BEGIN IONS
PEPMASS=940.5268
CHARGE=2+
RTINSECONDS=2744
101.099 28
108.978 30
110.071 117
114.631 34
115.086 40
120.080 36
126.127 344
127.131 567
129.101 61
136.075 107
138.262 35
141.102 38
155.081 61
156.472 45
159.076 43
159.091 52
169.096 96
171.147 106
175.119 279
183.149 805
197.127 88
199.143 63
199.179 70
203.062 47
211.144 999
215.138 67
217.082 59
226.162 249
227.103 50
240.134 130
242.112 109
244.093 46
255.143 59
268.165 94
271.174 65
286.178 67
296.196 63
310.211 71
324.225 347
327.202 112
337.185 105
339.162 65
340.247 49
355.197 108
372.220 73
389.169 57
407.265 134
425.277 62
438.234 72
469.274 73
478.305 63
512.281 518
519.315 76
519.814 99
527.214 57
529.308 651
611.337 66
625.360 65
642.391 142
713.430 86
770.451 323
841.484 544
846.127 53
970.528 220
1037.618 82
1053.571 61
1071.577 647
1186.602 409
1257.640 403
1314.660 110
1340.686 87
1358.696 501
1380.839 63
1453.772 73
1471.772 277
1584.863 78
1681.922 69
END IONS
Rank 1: VVPLLTADTEAGALPGSIR (confidence 99%)
Monoisotopic mass: 1879.0415 Da | Bond coverage: 14 of 18 | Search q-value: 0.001 | Residues whose order the peaks leave open: P15-I18
Annotated peaks: 175.119 y1, 529.308 y5, 642.391 y6, 713.430 y7, 770.451 y8, 841.484 y9, 970.528 y10, 1071.577 y11, 1186.602 y12, 1257.640 y13, 1358.696 y14, 1471.772 y15, 1584.863 y16, 1681.922 y17, 199.143 b2, 296.196 b3, 271.174 y2-NH3, 512.281 y5-NH3, 625.360 y6-NH3, 1053.571 y11-H2O, 1340.686 y14-H2O, 1453.772 y15-H2O, 171.147 a2, 155.081 PG internal, 183.149 PL-CO internal, 197.127 VP internal, 211.144 PL internal, 215.138 LT internal, 217.082 DT internal, 242.112 PGS internal, 268.165 LPG internal, 286.178 LTA internal, 310.211 VPL internal, 324.225 PLL internal, 355.197 LPGS internal, 389.169 TADT internal, 425.277 PLLT internal, 611.337 PLLTAD internal

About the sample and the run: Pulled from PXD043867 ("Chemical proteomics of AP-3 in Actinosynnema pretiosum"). The sample is from Actinosynnema pretiosum. Conditions of this sample: strain: ATCC 31280; material: mycelium cell lysate; genotype: wild type; extract: photoaffinity probe pull-down, streptavidin enrichment; tmt mix: dead-YNE control probe (126) and QG-YNE AP-3 probe (127). Peptides were generated by digestion with trypsin. Mass spectrometer Orbitrap Fusion Lumos, fragmentation HCD.